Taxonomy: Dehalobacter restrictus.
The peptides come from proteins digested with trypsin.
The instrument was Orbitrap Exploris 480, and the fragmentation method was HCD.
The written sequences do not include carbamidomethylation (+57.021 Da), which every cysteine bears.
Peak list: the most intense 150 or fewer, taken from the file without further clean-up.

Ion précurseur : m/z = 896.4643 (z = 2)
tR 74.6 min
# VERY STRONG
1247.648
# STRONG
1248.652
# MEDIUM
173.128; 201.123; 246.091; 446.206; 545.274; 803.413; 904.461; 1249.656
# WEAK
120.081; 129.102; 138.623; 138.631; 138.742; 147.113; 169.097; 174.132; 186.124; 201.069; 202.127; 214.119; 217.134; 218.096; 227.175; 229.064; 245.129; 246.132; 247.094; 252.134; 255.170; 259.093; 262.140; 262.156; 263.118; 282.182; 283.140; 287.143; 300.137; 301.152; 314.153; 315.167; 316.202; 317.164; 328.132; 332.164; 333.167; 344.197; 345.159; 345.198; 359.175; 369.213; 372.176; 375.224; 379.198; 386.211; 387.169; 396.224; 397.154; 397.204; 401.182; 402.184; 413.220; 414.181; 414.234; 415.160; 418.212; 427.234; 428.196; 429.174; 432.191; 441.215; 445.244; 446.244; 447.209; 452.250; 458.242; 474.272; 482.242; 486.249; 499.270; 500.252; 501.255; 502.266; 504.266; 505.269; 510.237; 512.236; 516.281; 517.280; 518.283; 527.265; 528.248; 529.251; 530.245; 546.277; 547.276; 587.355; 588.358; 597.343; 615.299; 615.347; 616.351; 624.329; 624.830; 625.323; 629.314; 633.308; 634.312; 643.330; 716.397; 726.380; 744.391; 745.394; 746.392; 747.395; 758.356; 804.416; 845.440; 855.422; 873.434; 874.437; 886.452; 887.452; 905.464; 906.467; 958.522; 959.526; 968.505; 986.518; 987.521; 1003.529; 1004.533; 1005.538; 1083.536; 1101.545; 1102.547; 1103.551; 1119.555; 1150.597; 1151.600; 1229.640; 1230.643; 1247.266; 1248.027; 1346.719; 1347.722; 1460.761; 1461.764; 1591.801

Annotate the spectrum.
imm. F 120.081
y1-H2O 129.102
y1 147.113
a2 173.128
a2 isotope 174.132
NV-CO internal 186.124
b2 201.123
b2 isotope 202.127
NV internal 214.119
PF-CO internal 217.134
MN-CO internal 218.096
PF internal 245.129
MN internal 246.091
PF internal isotope 246.132
MN internal isotope 247.094
EE internal 259.093
y2 262.140
b3-H2O 314.153
b3 332.164
b3 isotope 333.167
VPF internal 344.197
MNV internal 345.159
VPF internal isotope 345.198
LMN internal 359.175
LEE internal 372.176
y3 375.224
a4 418.212
b4-H2O 428.196
PFVT internal 445.244
b4 446.206
PFVT internal isotope 446.244
b4 isotope 447.209
LMNV internal 458.242
y9^2+ 502.266
y4 504.266
y4 isotope 505.269
a5 517.280
a5 isotope 518.283
b5-H2O 527.265
b5-NH3 528.248
b5-NH3 isotope 529.251
b5 545.274
b5 isotope 546.277
b5 2nd isotope 547.276
y5-H2O 615.299
PFVTGL internal 615.347
PFVTGL internal isotope 616.351
y11^2+ 624.329
y11^2+ isotope 624.830
y5 633.308
y5 isotope 634.312
y6 746.392
y6 isotope 747.395
y7 803.413
y7 isotope 804.416
y8-H2O 886.452
y8-H2O isotope 887.452
y8 904.461
y8 isotope 905.464
y8 2nd isotope 906.467
y9 1003.529
y9 isotope 1004.533
y9 2nd isotope 1005.538
y10 1150.597
y10 isotope 1151.600
y11-H2O 1229.640
y11-H2O isotope 1230.643
y11 1247.648
y11 isotope 1248.652
y11 2nd isotope 1249.656
y12 1346.719
y12 isotope 1347.722
y13 1460.761
y13 isotope 1461.764
y14 1591.801

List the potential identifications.
SLMNVPFVTGLEELDK
Confidence: firm, 99%